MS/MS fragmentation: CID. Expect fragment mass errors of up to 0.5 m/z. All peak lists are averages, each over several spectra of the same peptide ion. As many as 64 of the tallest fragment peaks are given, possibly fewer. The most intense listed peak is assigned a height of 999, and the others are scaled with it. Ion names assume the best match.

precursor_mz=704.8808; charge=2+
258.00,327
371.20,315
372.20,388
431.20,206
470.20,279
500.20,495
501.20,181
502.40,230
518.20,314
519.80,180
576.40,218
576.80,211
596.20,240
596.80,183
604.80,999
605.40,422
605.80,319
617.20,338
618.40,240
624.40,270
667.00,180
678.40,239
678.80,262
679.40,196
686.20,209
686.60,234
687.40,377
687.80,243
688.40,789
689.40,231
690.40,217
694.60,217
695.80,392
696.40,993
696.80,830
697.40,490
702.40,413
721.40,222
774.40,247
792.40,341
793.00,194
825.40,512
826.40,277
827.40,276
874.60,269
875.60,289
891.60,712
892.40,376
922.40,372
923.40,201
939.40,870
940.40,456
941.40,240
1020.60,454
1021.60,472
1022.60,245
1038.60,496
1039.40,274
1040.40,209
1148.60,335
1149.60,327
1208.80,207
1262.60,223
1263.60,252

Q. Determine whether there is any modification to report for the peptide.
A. No reportable modification.

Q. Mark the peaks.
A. 518.20: y4; 617.20: y5; 688.40: y6; 825.40: y7; 939.40: y8; 1038.60: y9; 519.80: y9^2; 576.40: y10^2; 1208.80: y11; 604.80: y11^2; 258.00: b3; 371.20: b4; 470.20: b5; 721.40: b7; 792.40: b8; 891.60: b9; 1020.60: b10; 1148.60: b11; 1262.60: b12; 774.40: b8-18; 874.60: b9-17; 695.80: p-18^2; 689.40: y6+i; 826.40: y7+i; 892.40: b9+i; 940.40: y8+i; 1039.40: y9+i

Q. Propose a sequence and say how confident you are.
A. SLGLVNHAVEQNK
Probability: 0.99

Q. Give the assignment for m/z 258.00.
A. It is b3 at m/z 258.00: the first 3 residues (SLG), charge 1+.

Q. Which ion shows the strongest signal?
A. The signal at m/z 604.80 is annotated y11^2: the last 11 residues (GLVNHAVEQNK), charge 2+.

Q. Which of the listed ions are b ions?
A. b3, b4, b5, b7, b8, b9, b10, b11 and b12.

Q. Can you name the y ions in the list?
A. y4, y5, y6, y7, y8, y9, y10 and y11.